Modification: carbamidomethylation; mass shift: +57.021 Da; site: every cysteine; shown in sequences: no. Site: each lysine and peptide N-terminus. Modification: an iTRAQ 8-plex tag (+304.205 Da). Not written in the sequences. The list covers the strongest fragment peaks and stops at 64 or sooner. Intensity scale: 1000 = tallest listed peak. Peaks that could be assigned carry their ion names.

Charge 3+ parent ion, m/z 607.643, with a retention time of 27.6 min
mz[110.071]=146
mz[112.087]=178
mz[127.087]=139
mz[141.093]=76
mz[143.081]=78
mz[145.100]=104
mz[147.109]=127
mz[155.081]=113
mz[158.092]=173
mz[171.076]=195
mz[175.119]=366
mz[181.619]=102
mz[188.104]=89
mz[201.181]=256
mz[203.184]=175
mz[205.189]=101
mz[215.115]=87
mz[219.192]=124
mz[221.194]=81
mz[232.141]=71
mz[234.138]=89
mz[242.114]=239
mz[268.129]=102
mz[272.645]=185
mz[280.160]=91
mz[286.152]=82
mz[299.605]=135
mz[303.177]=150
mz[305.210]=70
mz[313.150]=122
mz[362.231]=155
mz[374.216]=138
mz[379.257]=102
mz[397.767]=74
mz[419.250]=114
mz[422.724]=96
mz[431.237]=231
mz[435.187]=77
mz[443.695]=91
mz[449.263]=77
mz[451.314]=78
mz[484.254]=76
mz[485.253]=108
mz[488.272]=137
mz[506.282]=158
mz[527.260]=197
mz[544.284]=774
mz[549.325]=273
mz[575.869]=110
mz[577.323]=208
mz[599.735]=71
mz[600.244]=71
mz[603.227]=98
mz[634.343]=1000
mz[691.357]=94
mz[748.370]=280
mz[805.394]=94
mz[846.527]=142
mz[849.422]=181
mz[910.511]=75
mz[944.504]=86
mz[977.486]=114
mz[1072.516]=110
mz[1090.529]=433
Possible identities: no reliable match

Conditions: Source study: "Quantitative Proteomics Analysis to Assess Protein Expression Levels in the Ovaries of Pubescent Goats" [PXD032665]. The sample was sourced from Capra hircus. Recorded for this sample: strain: Anhui white goat; material: ovary; itraq mix: prepubertal and pubertal ovaries. Protein digestion was performed with trypsin. Source instrument: Q Exactive HF.